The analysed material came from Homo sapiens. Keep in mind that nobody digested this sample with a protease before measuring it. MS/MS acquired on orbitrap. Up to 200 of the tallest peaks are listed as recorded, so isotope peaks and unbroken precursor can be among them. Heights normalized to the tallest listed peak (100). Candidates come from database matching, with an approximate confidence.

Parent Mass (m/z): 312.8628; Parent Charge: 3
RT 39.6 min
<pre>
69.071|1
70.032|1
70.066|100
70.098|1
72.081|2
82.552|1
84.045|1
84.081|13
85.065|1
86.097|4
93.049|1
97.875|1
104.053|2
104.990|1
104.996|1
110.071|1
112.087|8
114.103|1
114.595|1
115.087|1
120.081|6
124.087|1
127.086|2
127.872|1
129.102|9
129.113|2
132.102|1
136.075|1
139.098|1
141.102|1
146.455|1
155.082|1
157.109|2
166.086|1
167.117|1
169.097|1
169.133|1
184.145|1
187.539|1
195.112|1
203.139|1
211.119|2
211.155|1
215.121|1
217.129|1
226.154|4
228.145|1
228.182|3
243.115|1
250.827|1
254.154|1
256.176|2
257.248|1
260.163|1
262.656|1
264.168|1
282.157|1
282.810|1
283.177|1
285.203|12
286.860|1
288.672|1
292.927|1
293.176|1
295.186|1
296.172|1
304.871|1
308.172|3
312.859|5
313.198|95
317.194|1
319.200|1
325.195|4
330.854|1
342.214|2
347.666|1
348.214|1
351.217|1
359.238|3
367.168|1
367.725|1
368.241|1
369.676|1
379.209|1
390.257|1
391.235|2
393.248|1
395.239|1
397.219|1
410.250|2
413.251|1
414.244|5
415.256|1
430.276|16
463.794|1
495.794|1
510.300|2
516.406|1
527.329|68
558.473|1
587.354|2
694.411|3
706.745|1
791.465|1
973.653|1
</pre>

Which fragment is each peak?
132.102 is y1 +L, 203.139 is y2 +A, 359.238 is y3 +R, 430.276 is y4 +A, 527.329 is y5 +P, 264.168 is y5²⁺, 256.176 is b2 +RV, 410.250 is b4 +GP, 254.154 is b5²⁺ +P, 367.725 is b7²⁺ +AR, 342.214 is y3-NH3, 413.251 is y4-NH3, 510.300 is y5-NH3, 120.081 is b2-NH3²⁺, 295.186 is b3-H2O, 296.172 is b3-NH3, 129.113 is a1, 228.182 is a2, 285.203 is a3, 127.086 is GP-CO internal, 141.102 is PA-CO internal, 155.082 is GP internal, 167.117 is PP-CO internal, 169.097 is PA internal, 195.112 is PP internal, 228.145 is AR internal, 70.066 is immonium P, 72.081 is immonium V, 86.097 is immonium L/I, 112.087 is immonium R-NH3

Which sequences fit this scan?
#1 RVGPPARAL: confident

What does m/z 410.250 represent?
The peak at m/z 410.250 belongs to b4, i.e. the first 4 residues (RVGP), charge 1+.

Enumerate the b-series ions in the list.
b2, b4, b5 and b7.

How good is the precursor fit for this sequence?
From the calculated m/z, 312.8628, an error of +0.1 ppm follows.

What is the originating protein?
(E2-independent) E3 ubiquitin-conjugating enzyme FATS (C10orf90, Q96M02), residues 146 to 154.